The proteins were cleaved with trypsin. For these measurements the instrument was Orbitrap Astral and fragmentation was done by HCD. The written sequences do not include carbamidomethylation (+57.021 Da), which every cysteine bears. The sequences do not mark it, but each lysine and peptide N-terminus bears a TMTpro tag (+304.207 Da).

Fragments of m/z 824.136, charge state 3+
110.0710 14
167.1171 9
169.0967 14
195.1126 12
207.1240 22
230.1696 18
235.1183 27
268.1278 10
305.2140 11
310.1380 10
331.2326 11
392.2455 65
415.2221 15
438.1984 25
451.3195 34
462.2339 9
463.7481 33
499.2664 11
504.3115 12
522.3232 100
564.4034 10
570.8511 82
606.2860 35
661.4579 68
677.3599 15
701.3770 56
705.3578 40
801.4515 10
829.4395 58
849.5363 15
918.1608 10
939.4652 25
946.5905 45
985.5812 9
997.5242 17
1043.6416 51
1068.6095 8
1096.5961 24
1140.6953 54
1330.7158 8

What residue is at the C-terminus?
Lysine, symbol K.

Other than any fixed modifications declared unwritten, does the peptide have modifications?
None.

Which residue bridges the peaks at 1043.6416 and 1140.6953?
The difference is 97.0537, which corresponds to proline (P), residue mass 97.0528.

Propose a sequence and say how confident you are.
SPPDQPAVPHPPPSTPIK - 0.99

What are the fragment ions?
{"451.3195": "y1", "564.4034": "y2", "661.4579": "y3", "331.2326": "y3²⁺", "849.5363": "y5", "946.5905": "y6", "1043.6416": "y7", "522.3232": "y7²⁺", "1140.6953": "y8", "570.8511": "y8²⁺", "392.2455": "b1", "701.3770": "b4", "829.4395": "b5", "997.5242": "b7", "1096.5961": "b8", "1330.7158": "b10", "167.1171": "internal PP-CO", "169.0967": "internal PA", "195.1126": "internal PP", "207.1240": "internal PH-CO", "235.1183": "internal PH", "310.1380": "internal PPD", "438.1984": "internal PPDQ", "606.2860": "internal PPDQPA", "110.0710": "imm. H", "305.2140": "intact tag"}

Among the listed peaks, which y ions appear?
y1, y2, y3, y5, y6, y7 and y8.

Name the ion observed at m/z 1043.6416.
The peak at m/z 1043.6416 is the ion y7, which here means the last 7 residues (PPSTPIK), charge 1+.

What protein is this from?
Alpha-adducin (ADD1, P35611), residues 600 to 617.

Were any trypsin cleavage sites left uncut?
It has none.